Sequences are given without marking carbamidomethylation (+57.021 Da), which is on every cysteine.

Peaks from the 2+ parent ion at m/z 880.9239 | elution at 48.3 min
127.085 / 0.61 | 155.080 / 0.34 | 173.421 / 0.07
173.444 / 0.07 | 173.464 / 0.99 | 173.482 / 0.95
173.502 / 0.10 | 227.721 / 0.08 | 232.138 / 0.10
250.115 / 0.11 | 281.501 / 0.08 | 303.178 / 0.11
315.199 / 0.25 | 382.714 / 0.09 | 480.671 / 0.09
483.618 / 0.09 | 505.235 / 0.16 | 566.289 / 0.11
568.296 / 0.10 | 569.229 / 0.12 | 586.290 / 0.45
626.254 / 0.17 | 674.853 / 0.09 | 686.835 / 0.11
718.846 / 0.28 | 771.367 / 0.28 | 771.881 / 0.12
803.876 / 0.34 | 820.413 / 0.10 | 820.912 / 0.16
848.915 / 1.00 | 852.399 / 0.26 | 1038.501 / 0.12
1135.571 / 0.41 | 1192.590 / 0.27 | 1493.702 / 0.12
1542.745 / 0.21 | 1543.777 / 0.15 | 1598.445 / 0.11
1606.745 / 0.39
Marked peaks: y2 +GR at 232.14, y3 +A at 303.18, y6 +PGE at 586.29, y9 +GGA at 771.37, y13 at 1135.57, y13++ at 568.30, y14 +G at 1192.59, y16++ +PM[+15.9949] at 718.85, y17 +G at 1493.70, y18 +P[+15.9949] at 1606.75, y18++ at 803.88, y19++ +P at 852.40, b2 +GP at 155.08, b6 at 569.23, b7 +G at 626.25, y18-CH4SO at 1542.75, y18-CH4SO++ at 771.88, b3-H2O at 250.12, b6-CH4SO at 505.24, a2 at 127.09, precursor-CH4SO++ at 848.92
Proposed peptide: GPP[+15.9949]GPM[+15.9949]GPPGLGGAPGEAGR
Confidence: 0.60
Competing matches: GPP[+15.9949]GP[+15.9949]MGPPGLGGAPGEAGR - 0.15; something else - 0.25
Localization is not certain.
Observed mass: 1759.833 Da

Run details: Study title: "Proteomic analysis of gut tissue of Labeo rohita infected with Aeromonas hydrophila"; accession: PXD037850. Species of origin: Labeo rohita. Sample conditions: material: intestine tissue; treatment: vehicle (PBS injection); time: 48 hours post infection. Digested with trypsin. Fragmentation by HCD; spectra measured on Orbitrap Fusion.